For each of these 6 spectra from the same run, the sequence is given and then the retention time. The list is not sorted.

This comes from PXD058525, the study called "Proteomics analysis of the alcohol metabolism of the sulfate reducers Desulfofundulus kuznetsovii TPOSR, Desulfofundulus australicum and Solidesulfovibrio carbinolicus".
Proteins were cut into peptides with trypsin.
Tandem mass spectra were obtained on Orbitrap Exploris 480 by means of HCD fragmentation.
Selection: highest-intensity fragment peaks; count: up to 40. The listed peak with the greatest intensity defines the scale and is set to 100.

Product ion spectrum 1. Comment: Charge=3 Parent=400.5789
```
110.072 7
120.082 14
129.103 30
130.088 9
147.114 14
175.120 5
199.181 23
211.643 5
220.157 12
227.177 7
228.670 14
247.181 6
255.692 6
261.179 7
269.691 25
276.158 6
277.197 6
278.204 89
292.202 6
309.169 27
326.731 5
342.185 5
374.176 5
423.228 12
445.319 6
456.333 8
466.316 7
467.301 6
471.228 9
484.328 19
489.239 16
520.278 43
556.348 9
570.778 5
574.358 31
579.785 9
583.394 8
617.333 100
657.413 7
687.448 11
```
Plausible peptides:
* KKQVVPPFEK, 99%
Fragment assignments: 147.11 = y1; 276.16 = y2; 423.23 = y3; 520.28 = y4; 617.33 = y5; 309.17 = y5(2+); 129.10 = b2(2+); 484.33 = b4; 583.39 = b5; 292.20 = b5(2+); 130.09 = y1-NH3; 466.32 = b4-H2O; 467.30 = b4-NH3; 456.33 = a4; 342.19 = int PPF; 374.18 = int PFE; 471.23 = int PPFE; 120.08 = immonium F
tR = 10.6 min

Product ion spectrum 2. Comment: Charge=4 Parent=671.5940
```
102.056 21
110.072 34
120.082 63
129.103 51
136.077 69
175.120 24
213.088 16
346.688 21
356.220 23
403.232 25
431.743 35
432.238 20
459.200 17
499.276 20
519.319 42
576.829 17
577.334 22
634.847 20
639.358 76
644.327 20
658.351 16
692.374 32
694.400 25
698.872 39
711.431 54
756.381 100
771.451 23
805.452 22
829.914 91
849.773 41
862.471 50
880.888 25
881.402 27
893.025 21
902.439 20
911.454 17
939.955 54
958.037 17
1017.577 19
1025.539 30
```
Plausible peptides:
* HVRPMALGYFDEDDNLVPVSRPR, 99%
Fragment assignments: 175.12 = y1; 711.43 = y6; 356.22 = y6(2+); 519.32 = y9(2+); 576.83 = y10(2+); 698.87 = y12(2+); 756.38 = y13(2+); 829.91 = y14(2+); 911.45 = y15(2+); 939.96 = y16(2+); 692.37 = b6; 346.69 = b6(2+); 805.45 = b7; 403.23 = b7(2+); 862.47 = b8; 431.74 = b8(2+); 1025.54 = b9; 644.33 = b11(2+); 880.89 = b15(2+); 694.40 = y6-NH3; 902.44 = y15-H2O(2+); 102.06 = immonium E; 110.07 = immonium H; 120.08 = immonium F; 136.08 = immonium Y; 577.33 = y10(2+)+i
tR = 27.2 min

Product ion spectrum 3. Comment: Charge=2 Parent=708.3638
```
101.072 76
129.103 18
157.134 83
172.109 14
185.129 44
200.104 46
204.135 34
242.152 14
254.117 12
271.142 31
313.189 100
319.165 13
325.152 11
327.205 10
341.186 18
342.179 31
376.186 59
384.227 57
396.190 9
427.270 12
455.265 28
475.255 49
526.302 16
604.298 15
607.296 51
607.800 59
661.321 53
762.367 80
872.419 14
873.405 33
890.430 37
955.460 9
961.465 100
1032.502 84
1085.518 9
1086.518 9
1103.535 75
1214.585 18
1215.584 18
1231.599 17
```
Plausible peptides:
* AIQAAAQTGEVGDGK, 99%
Fragment assignments: 204.14 = y2; 319.17 = y3; 376.19 = y4; 475.26 = y5; 604.30 = y6; 661.32 = y7; 762.37 = y8; 890.43 = y9; 961.47 = y10; 1032.50 = y11; 1103.54 = y12; 1231.60 = y13; 185.13 = b2; 313.19 = b3; 384.23 = b4; 455.27 = b5; 526.30 = b6; 129.10 = y1-H2O; 872.42 = y9-H2O; 873.41 = y9-NH3; 1086.52 = y12-NH3; 607.30 = y13-H2O(2+); 157.13 = a2; 427.27 = a5; 172.11 = int QA-CO; 200.10 = int QA; 242.15 = int IQ; 271.14 = int QAA; 342.18 = int QAAA; 101.07 = immonium Q; 607.80 = y13-H2O(2+)+i
tR = 10.7 min

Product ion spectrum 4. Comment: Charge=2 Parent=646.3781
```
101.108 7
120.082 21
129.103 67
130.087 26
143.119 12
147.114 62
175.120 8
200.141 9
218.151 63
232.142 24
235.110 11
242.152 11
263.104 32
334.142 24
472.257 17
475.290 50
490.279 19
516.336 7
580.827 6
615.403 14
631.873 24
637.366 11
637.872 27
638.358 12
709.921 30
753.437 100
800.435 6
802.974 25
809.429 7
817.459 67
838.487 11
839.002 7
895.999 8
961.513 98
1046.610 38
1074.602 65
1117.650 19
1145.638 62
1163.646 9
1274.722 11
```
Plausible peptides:
* RVLFVSDSGLAK, 99%
Fragment assignments: 147.11 = y1; 218.15 = y2; 475.29 = y5; 516.34 = b4; 615.40 = b5; 817.46 = b7; 961.51 = b9; 1074.60 = b10; 1145.64 = b11; 129.10 = y1-H2O; 130.09 = y1-NH3; 200.14 = y2-H2O; 800.44 = b7-NH3; 472.26 = b9-H2O(2+); 1046.61 = a10; 1117.65 = a11; 637.37 = precursor-H2O(2+); 242.15 = int GLA; 101.11 = immonium K; 120.08 = immonium F
tR = 21.2 min

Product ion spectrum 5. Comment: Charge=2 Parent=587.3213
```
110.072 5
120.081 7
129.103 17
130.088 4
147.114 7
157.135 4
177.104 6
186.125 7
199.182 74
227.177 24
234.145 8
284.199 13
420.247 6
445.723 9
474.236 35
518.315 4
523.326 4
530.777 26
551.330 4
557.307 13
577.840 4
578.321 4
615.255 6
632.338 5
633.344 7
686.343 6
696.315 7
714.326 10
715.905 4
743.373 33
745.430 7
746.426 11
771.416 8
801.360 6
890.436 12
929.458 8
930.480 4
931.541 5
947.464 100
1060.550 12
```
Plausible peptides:
* LLGFGEHSVSK, 99%
Fragment assignments: 147.11 = y1; 234.15 = y2; 420.25 = y4; 557.31 = y5; 686.34 = y6; 743.37 = y7; 890.44 = y8; 445.72 = y8(2+); 947.46 = y9; 474.24 = y9(2+); 1060.55 = y10; 530.78 = y10(2+); 227.18 = b2; 284.20 = b3; 129.10 = y1-H2O; 130.09 = y1-NH3; 929.46 = y9-H2O; 199.18 = a2; 578.32 = precursor-H2O(2+); 110.07 = immonium H; 120.08 = immonium F
tR = 19.6 min

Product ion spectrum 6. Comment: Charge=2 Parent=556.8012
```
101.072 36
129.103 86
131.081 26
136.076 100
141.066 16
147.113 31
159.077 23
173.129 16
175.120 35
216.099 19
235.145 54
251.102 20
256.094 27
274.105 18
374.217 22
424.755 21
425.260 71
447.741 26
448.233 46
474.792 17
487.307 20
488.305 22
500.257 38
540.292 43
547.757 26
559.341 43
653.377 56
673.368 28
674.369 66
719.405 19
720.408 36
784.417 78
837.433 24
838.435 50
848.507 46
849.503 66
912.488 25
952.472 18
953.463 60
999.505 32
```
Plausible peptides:
* LSQMIDHIR, 99%
Fragment assignments: 175.12 = y1; 425.26 = y3; 540.29 = y4; 653.38 = y5; 784.42 = y6; 912.49 = y7; 999.51 = y8; 500.26 = y8(2+); 447.74 = y7-H2O(2+); 448.23 = y7-NH3(2+); 173.13 = a2; 101.07 = immonium Q
tR = 15.7 min